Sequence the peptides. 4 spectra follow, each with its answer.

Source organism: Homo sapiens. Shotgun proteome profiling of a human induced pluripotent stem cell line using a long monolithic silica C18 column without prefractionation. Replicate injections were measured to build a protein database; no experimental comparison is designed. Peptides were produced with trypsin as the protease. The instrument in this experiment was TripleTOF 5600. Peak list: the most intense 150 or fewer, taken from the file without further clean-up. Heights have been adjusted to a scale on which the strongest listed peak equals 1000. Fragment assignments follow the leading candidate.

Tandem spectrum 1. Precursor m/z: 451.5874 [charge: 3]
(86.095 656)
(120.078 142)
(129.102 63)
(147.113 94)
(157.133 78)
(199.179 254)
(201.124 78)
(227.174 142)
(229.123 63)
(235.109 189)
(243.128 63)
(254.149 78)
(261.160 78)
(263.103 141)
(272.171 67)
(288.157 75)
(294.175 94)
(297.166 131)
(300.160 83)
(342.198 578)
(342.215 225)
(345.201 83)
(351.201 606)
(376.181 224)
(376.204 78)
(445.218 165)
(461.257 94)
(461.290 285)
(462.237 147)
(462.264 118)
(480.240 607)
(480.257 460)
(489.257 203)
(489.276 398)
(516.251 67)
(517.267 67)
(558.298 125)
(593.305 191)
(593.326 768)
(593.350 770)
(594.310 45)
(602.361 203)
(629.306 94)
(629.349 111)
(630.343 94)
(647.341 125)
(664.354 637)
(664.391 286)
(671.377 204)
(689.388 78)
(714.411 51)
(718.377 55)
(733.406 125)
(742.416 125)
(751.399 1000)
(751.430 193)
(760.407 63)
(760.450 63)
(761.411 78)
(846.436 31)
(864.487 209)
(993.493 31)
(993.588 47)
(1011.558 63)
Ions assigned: y1+ +K at 147.113 | y3+ +GF at 351.201 | y4+ +E at 480.240 | y5+ +L at 593.326 | y5++ at 297.166 | y6+ +A at 664.354 | y7+ +S at 751.399 | y7++ at 376.204 | y8+ +L at 864.487 | y9+ +F at 1011.558 | b2+ +II at 227.174 | b3+ +D at 342.198 | b4+ +F at 489.276 | b5+ +L at 602.361 | b6+ +S at 689.388 | y1-H2O+ at 129.102 | y4-H2O+ at 462.237 | y5-H2O++ at 288.157 | y6-NH3+ at 647.341 | b6-H2O+ at 671.377 | b7-H2O+ at 742.416 | a2+ at 199.179 | int. LS at 201.124 | int. DF-CO at 235.109 | int. FL at 261.160 | int. DF at 263.103 | imm L/I at 86.095 | imm F at 120.078
Best hit: IIDFLSALEGFK
Est. probability: 0.99
Other contenders: none in contention
Bond coverage: 9 of 11 | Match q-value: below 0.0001 | Order taken from the database: G10-F11

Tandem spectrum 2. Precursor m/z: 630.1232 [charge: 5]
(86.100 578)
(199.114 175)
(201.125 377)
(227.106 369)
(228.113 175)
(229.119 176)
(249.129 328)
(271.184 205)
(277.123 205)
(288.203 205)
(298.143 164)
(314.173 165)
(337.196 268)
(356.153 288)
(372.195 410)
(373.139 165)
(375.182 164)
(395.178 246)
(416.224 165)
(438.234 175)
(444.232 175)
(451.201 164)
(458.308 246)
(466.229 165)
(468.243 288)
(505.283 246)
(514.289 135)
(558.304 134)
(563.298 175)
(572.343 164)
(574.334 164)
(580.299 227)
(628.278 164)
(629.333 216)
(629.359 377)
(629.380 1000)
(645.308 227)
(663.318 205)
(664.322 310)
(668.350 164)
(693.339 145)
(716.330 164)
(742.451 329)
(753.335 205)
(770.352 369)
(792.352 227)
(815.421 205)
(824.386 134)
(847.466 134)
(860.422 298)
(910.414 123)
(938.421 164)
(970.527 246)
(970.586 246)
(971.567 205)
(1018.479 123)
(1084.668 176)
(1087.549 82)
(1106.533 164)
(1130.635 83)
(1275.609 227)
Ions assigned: y2+ +LR at 288.203 | y4+ +GL at 458.308 | y5+ +N at 572.343 | y7+ +LG at 742.451 | y9+ +DI at 970.586 | b2+ +EF at 277.123 | b6+ at 663.318 | b7+ +E at 792.352 | b3-H2O+ at 372.195 | b6-H2O+ at 645.308
Best hit: EFLAAMEPEPAPAPAPEEWLDILGNGLLR
Est. probability: 0.90
Other contenders: none in contention
Bond coverage: 8 of 28 | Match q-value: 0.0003 | Order taken from the database: E1-F2, L3-M6, P8-L20, D21-I22, L23-G24, G26-L27, L28-R29

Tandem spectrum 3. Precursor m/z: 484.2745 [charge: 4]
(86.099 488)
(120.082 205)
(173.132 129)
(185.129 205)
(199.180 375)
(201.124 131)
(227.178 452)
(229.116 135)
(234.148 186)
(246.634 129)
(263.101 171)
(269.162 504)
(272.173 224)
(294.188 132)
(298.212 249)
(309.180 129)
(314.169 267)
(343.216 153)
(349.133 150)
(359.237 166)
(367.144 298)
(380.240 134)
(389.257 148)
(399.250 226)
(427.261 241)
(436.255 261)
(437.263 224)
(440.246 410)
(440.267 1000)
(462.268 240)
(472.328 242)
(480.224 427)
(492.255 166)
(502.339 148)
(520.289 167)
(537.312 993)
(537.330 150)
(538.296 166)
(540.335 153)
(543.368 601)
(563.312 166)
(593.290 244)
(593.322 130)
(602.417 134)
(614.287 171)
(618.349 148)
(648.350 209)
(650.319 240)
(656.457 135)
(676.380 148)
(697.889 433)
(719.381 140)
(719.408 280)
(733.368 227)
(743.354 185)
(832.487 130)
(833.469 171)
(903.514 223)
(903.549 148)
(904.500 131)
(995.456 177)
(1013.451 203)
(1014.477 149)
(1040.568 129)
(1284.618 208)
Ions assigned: y2+ +SK at 234.148 | y6+ at 618.349 | y7+ +T at 719.381 | y8+ +L at 832.487 | y9+ +A at 903.514 | y10+ +H at 1040.568 | y14++ at 697.889 | b2+ +LL at 227.178 | b3+ +A at 298.212 | b4+ +E at 427.261 | b5+ +L at 540.335 | a2+ at 199.180 | int. PASVH at 492.255 | imm L/I at 86.099
Best hit: LLAELPASVHALTGVDLSK
Est. probability: 0.90
Other contenders: none in contention
Bond coverage: 10 of 18 | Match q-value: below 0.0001 | Order taken from the database: P6-V9, G14-L17, S18-K19

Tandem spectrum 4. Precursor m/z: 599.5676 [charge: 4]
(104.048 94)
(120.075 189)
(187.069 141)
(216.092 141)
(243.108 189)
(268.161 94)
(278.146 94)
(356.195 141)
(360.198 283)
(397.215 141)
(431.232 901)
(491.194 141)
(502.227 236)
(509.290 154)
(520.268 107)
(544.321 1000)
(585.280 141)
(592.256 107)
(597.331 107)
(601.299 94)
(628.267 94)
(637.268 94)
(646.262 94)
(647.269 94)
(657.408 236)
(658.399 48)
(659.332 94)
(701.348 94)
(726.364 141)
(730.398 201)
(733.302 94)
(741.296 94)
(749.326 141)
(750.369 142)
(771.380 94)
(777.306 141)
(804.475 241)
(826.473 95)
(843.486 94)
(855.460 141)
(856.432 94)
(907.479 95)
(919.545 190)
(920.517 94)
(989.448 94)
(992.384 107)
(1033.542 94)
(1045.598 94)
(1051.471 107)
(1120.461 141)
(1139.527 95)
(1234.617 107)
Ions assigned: y6+ at 730.398 | y7+ +L at 843.486 | b2+ +NQ at 243.108 | b3+ +L at 356.195 | b6+ +IEQ at 726.364 | b7-NH3+ at 856.432
Best hit: NQLIEQFPGIEPWLNQIMPK
Est. probability: 0.90
Other contenders: none in contention
Bond coverage: 5 of 19 | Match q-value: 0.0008 | Order taken from the database: N1-Q2, I4-Q6, F7-W13, N15-K20